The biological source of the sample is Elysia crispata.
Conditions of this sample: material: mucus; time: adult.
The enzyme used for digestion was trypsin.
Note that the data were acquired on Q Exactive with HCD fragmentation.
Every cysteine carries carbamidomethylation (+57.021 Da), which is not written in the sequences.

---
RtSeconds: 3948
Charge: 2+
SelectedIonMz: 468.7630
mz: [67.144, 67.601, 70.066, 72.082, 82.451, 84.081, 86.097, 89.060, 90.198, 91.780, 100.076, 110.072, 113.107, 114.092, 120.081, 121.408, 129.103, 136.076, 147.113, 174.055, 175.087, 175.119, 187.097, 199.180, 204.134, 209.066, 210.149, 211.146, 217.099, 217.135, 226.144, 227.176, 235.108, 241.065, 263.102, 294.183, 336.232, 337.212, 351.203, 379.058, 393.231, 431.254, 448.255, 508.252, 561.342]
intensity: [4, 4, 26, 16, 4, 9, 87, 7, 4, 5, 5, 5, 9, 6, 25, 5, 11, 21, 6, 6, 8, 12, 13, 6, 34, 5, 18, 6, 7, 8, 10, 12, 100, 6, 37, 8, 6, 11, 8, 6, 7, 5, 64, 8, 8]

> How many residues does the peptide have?
Residue count: 8.

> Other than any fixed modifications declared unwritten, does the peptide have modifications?
No, none to report.

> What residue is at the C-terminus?
Lysine (K).

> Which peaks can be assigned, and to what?
  147.113 y1 +K
  204.134 y2 +G
  351.203 y3 +F
  448.255 y4 +P
  561.342 y5 +I
  263.102 b2 +DF
  129.103 y1-H2O
  235.108 a2
  199.180 int. LI-CO
  211.146 int. IP
  227.176 int. LI
  70.066 imm(P)
  84.081 imm(K-NH3)
  86.097 imm(L/I)
  120.081 imm(F)

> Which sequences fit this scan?
- DFLIPFGK (prob. 0.99)

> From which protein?
Pyruvate dehydrogenase E1 component subunit beta (RRG08_003883, A0AAE0ZFX5), residues 222 to 229.

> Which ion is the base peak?
m/z 235.108, ion a2, the first 2 residues (DF), charge 1+, minus CO.

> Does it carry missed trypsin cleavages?
Zero.

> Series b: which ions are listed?
b2.